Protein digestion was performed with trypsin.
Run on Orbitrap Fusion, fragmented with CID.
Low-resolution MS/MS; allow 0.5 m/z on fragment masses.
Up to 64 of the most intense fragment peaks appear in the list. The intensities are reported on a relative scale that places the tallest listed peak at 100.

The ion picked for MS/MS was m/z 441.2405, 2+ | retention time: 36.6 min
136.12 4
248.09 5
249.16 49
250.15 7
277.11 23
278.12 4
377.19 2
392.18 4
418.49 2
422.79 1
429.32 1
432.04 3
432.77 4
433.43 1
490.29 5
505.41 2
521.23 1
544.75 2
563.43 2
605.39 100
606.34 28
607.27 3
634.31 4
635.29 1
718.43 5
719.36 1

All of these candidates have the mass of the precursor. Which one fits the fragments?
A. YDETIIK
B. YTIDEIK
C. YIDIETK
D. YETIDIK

Pick C, YIDIETK.

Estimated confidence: 99%
Explained peaks: 248.09 is y2 | 249.16 is a2 | 277.11 is b2 | 377.19 is y3 | 392.18 is b3 | 490.29 is y4 | 605.39 is y5 | 606.34 is y5 iso1 | 634.31 is b5 | 635.29 is b5 iso1 | 718.43 is y6 | 719.36 is y6 iso1